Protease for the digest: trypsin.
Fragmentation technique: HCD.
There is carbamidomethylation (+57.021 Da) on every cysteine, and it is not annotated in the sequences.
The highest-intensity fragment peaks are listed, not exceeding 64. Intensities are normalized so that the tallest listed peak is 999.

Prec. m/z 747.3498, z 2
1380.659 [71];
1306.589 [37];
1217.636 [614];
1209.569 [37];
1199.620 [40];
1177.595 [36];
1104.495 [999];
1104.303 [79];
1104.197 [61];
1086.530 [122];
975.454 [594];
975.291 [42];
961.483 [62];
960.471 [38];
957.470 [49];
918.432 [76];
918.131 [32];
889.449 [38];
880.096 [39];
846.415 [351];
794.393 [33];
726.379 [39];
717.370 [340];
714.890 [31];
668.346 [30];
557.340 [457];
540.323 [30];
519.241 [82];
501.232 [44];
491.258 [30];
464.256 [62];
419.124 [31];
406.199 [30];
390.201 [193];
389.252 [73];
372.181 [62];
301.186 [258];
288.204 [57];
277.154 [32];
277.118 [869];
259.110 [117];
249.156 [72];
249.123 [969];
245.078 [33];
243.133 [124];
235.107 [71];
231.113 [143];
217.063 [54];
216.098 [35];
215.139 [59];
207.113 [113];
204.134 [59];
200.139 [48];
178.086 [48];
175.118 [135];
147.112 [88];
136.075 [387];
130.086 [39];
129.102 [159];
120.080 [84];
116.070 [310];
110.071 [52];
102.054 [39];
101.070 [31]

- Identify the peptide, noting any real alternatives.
  (+42.01)-AYLEEECPATLR
Match confidence: firm
Could also be: none found

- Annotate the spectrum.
  imm. E	102.054
imm. Y	136.075
y1	175.118
int TL	215.139
int LE	243.133
a2	249.123
b2-18	259.110
b2	277.118
int YL	277.154
y2	288.204
y3	389.252
b3	390.201
int YLE	406.199
int EEC	419.124
b4-18	501.232
b4	519.241
y5	557.340
y6	717.370
y7	846.415
y8	975.454
y9	1104.495
y11	1380.659

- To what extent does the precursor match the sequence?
  By calculation the m/z is 747.3507, which means an error of -1.2 ppm.

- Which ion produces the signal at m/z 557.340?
  At m/z 557.340: y5, corresponding to the last 5 residues (PATLR), charge 1+.

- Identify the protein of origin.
  Zinc-alpha-2-glycoprotein (AZGP1, P25311), residues 180 to 191.